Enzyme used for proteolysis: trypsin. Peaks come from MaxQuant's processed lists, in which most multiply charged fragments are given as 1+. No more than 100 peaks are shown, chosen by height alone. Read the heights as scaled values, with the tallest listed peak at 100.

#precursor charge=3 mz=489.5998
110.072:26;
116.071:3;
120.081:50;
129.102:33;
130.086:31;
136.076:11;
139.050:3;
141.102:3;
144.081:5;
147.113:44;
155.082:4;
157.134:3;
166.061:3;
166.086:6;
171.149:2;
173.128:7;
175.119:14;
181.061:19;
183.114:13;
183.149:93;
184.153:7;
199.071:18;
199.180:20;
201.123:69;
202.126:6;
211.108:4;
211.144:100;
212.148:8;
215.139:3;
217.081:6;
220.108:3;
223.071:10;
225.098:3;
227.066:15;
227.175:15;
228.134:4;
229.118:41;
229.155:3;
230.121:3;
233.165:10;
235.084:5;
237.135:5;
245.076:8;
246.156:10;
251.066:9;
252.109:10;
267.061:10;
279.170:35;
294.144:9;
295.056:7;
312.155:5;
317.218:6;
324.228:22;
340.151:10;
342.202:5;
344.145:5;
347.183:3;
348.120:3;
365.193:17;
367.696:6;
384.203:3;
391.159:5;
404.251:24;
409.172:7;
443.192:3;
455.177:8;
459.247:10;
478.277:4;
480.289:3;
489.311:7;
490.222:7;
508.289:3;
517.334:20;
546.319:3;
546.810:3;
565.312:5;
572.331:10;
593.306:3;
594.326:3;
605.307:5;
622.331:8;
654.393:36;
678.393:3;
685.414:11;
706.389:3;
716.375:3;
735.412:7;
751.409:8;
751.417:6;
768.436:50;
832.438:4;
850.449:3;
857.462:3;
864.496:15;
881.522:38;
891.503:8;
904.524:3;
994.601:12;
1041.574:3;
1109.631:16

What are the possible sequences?
EDLDLLNHLSGLK [0.99]

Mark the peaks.
147.113 y1
317.218 y3
404.251 y4
517.334 y5
654.393 y6
768.436 y7
881.522 y8
994.601 y9
1109.631 y10
245.076 b2
129.102 y1-H2O
130.086 y1-NH3
751.409 y7-NH3
864.496 y8-NH3
546.319 y10-H2O^2+
546.810 y10-NH3^2+
227.066 b2-H2O
340.151 b3-H2O
455.177 b4-H2O
217.081 a2
342.202 int. LDL
344.145 int. DLD
365.193 int. LNH
478.277 int. LLNH
110.072 H immonium

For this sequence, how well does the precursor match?
Theoretical m/z 489.5998; mass error -0.1 ppm.

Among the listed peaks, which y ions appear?
y1, y3, y4, y5, y6, y7, y8, y9 and y10.